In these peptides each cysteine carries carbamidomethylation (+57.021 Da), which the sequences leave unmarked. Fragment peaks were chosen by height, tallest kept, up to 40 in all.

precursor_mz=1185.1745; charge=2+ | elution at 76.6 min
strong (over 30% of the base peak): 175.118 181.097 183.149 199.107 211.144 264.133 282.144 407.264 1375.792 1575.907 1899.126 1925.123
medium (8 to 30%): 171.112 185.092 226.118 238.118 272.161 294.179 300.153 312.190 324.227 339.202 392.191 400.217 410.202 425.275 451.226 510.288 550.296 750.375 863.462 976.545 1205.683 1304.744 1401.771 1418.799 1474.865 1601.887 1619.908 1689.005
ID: not identified
Precursor neutral mass: 2368.334 Da

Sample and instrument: enzyme=trypsin. The data were collected using HCD fragmentation.